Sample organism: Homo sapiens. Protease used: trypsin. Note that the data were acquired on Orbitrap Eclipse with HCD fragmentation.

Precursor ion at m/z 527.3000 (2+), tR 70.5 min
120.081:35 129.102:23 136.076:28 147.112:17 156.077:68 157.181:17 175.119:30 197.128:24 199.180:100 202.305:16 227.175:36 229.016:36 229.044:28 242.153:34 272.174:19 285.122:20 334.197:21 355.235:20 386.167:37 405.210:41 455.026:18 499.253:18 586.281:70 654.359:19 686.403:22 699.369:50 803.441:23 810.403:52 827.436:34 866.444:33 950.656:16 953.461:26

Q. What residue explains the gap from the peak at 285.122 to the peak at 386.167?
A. Delta = 101.045; match: threonine (T) (residue mass 101.048).

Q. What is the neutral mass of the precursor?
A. Taking the proton mass 1.00728 off the m/z and then multiplying by 2 gives 1052.585 Da.

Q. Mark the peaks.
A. 156.077 y1 +H | 285.122 y2 +E | 386.167 y3 +T | 499.253 y4 +L | 586.281 y5 +S | 699.369 y6 +L | 827.436 y7 +Q | 227.175 b2 +IL | 355.235 b3 +Q | 810.403 y7-NH3 | 405.210 y7-H2O²⁺ | 199.180 a2 | 242.153 int LQ

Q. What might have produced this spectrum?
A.
- ILQLSLTEH [high]

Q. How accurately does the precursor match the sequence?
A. Theory gives m/z 527.3006; the error is then -1.1 ppm.

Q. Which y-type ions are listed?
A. y1, y2, y3, y4, y5, y6 and y7.

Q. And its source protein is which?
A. Ankyrin repeat domain-containing protein 13D (ANKRD13D, Q6ZTN6), residues 597 to 605.